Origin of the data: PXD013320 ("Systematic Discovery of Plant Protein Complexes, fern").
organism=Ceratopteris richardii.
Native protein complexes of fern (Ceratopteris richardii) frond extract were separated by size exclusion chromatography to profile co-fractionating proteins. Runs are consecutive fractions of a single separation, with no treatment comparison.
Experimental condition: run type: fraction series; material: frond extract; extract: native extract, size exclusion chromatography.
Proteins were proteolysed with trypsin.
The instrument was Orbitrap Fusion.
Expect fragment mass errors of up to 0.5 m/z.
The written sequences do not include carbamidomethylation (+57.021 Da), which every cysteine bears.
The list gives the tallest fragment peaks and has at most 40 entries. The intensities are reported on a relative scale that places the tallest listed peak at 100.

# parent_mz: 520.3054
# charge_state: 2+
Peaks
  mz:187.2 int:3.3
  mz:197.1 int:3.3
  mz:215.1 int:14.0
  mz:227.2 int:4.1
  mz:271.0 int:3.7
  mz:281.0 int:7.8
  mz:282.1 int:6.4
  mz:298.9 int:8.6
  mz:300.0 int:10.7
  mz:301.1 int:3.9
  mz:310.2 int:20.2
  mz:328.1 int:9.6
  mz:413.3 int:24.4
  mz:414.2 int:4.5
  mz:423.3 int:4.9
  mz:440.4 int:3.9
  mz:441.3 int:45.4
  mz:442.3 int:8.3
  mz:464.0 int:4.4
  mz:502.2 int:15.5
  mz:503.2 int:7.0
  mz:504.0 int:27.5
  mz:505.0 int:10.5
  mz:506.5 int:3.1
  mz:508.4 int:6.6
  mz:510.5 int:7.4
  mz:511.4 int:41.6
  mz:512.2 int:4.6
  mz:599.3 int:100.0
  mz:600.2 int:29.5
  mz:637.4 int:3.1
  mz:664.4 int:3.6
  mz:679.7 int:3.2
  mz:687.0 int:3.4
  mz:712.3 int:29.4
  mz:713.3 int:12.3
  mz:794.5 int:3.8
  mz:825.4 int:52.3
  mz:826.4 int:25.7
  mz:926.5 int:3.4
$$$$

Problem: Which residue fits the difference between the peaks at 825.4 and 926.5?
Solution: They sit 101.1 apart, and that matches threonine (T) (residue mass 101.0).

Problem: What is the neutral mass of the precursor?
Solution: 1038.596 Da, where the mass equals 2 times (m/z − 1.00728).

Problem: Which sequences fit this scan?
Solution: ITILPPEEK (0.99)

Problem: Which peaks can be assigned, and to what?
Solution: y5 at 599.3, y7 at 825.4, b4 at 441.3, parent-H2O 2+ at 511.4, y5 iso1 at 600.2, y6 at 712.3, y7 iso1 at 826.4, y7 2+ or a4 at 413.3, b3-H2O at 310.2, y4 at 502.2, b2 at 215.1, y6 iso1 at 713.3, y5 2+ at 300.0, b3 at 328.1, b4 iso1 at 442.3, y4 iso1 at 503.2, b4-H2O at 423.3, y8 2+ at 464.0, y8 at 926.5, a2 at 187.2, b2-H2O at 197.1

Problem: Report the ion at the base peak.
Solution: mz=599.3; ion=y5; description=the last 5 residues (PPEEK), charge 1+

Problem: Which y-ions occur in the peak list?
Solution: y4, y5, y6, y7 and y8.

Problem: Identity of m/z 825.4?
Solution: The ion y7 gives the peak at m/z 825.4; it corresponds to the last 7 residues (ILPPEEK), charge 1+.

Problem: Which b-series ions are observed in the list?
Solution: b2, b3 and b4.